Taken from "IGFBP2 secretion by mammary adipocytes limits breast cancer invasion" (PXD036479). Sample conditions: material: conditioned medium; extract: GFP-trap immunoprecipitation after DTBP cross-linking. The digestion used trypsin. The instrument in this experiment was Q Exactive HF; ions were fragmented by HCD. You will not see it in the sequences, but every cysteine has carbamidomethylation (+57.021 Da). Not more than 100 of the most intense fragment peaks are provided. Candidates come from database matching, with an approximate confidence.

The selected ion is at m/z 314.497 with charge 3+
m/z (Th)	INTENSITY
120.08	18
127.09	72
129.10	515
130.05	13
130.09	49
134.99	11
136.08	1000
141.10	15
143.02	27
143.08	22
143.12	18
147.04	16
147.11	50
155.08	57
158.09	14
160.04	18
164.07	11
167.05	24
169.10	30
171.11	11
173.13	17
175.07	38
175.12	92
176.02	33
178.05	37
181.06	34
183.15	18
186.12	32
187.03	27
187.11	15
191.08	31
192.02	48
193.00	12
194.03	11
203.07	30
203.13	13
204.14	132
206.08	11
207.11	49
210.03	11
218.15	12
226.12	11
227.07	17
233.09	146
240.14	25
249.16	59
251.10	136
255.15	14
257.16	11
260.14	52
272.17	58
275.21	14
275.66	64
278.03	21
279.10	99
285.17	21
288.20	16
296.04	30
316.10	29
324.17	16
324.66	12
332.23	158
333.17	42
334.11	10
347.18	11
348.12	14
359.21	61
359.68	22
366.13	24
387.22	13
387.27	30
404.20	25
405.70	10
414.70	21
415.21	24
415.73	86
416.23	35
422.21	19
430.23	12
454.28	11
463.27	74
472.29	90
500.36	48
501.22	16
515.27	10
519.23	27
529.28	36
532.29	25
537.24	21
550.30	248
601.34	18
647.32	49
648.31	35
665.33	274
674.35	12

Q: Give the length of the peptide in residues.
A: Residue count: 8.

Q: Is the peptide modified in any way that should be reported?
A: No, none to report.

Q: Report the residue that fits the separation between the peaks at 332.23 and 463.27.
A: Subtraction gives 131.04, which matches the residue mass of methionine (M) (131.04).

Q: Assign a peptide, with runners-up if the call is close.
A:
1. LYDSMKGK: 0.99

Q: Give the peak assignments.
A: {"129.10": "y1-H2O", "130.09": "y1-NH3", "136.08": "imm. Y", "147.11": "y1", "175.07": "int. DS-CO", "186.12": "y2-H2O", "187.11": "y2-NH3", "203.07": "int. DS", "204.14": "y2", "249.16": "a2", "251.10": "int. YD-CO", "260.14": "int. MK", "275.66": "y5²⁺", "279.10": "int. YD", "316.10": "int. DSM-H2O", "324.17": "y6-H2O²⁺", "324.66": "y6-NH3²⁺", "332.23": "y3", "333.17": "y6²⁺", "334.11": "int. DSM", "347.18": "int. SMK", "366.13": "int. YDS", "404.20": "int. SMKG", "405.70": "y7-H2O²⁺", "414.70": "y7²⁺", "463.27": "y4", "532.29": "y5-H2O", "550.30": "y5", "647.32": "y6-H2O", "665.33": "y6"}

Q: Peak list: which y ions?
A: y1, y2, y3, y4, y5, y6 and y7.

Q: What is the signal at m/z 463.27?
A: It is y4 at m/z 463.27: the last 4 residues (MKGK), charge 1+.

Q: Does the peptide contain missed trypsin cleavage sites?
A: 1, after K6.